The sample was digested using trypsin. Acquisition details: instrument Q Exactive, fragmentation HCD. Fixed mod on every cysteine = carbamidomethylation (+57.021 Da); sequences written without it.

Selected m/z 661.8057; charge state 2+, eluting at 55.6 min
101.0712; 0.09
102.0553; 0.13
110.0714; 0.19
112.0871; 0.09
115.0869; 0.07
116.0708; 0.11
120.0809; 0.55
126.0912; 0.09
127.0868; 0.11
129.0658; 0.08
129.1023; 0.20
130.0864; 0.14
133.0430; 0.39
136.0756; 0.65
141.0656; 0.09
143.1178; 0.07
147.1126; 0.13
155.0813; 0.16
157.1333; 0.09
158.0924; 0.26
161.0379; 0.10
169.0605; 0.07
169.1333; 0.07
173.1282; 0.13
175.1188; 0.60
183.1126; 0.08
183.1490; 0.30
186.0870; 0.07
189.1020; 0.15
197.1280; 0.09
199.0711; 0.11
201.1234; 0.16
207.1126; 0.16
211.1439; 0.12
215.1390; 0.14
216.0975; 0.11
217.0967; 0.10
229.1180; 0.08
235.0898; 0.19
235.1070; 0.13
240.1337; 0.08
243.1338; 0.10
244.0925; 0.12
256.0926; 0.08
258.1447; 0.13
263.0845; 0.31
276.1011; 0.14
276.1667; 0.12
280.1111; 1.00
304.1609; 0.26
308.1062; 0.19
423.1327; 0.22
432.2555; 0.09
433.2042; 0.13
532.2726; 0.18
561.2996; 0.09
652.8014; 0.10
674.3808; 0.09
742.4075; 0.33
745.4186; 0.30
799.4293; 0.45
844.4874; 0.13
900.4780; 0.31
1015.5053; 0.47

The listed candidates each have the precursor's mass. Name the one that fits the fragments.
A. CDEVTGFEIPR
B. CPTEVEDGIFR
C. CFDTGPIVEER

Selected: C, CFDTGPIVEER. Per candidate, the matched b and y ions number 1 for A, 2 for B and 10 for C.

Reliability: 0.99
Fragment assignments: {"immonium E": 102.0553, "immonium R-NH3": 112.0871, "immonium F": 120.0809, "int GP-CO": 127.0868, "a1": 133.0430, "int GP": 155.0813, "y1-NH3": 158.0924, "y1": 175.1188, "int PI-CO": 183.1490, "int VE-CO": 201.1234, "int PI": 211.1439, "int VE": 229.1180, "a2": 280.1111, "y2": 304.1609, "b2": 308.1062, "b3": 423.1327, "y3": 433.2042, "y4": 532.2726, "p-H2O++": 652.8014, "y6": 742.4075, "y7": 799.4293, "y8": 900.4780, "y9": 1015.5053}